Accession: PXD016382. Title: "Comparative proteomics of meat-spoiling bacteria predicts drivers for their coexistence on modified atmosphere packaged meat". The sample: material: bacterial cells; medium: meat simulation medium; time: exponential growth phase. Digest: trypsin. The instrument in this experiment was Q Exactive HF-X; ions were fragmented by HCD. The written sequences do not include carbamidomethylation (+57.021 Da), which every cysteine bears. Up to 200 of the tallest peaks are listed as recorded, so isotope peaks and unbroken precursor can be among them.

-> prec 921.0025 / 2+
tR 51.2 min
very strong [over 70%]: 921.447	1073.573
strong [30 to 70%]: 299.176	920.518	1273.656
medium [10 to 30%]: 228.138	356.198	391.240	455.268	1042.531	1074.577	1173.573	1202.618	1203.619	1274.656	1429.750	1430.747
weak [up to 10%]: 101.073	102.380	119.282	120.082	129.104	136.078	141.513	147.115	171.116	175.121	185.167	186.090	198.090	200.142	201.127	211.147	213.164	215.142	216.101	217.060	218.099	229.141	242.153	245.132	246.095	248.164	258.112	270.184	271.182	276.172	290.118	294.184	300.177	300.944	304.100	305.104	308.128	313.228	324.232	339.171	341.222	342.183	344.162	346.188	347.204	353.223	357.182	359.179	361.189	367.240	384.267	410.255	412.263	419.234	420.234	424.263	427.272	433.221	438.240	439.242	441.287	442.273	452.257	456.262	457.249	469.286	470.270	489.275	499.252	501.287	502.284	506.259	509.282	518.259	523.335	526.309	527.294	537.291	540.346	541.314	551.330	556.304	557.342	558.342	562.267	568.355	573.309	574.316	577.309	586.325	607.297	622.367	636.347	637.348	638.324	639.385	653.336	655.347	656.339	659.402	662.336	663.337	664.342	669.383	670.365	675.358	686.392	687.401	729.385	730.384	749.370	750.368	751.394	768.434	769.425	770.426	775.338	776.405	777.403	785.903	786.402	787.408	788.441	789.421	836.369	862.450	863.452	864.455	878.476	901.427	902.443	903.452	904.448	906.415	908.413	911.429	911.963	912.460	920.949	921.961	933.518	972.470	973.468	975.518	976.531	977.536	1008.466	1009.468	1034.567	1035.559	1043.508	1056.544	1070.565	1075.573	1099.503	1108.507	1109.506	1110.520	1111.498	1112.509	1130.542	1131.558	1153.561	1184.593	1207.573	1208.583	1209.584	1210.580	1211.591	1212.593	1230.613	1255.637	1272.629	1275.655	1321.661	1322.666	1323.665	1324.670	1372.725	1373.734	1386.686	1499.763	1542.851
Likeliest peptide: INALGVAEPSITIESGNR
Match probability: 99%
Mods: none; Chemical formula: C78H133N23O28; Precursor mass error: +11.6 ppm; Share of listed intensity explained: 43%; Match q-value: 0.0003; Stretches of unproven order: I1-N2, P9-I11, G16-N17
Explained peaks:
ion	m/z
y1	175.12
y3	346.19
y4	433.22
y5	562.27
y6	675.36
y7	776.41
y10	1073.57
y10²⁺	537.29
y11	1202.62
y12	1273.66
y13	1372.73
y14	1429.75
b2	228.14
b3	299.18
b4	412.26
b5	469.29
b6	568.36
b7	639.39
b8	768.43
y10-NH3	1056.54
y12-H2O	1255.64
b5-NH3	452.26
b6-NH3	551.33
b7-NH3	622.37
a2	200.14
a3	271.18
a4	384.27
a5	441.29
internal LG	171.12
internal NA	186.09
internal SI	201.13
internal IT	215.14
internal ALG	242.15
internal LGV	270.18
internal ALGV	341.22
internal NALG	356.20
internal GVAE	357.18
b2 13C	229.14
b3 13C	300.18
y7 13C	777.40
y10 13C	1074.58
y10 13C2	1075.57
y11 13C	1203.62
y12 13C	1274.66
y12 13C2	1275.66
y13 13C	1373.73
y14 13C	1430.75
Probable second peptide in the scan: NTQLNVMPLVQEDGER [z=2] - b2 216.10, b3 344.16, y3 361.19, b4 457.25, b6 670.37, y9 1042.53, y10 1173.57, y12 1386.69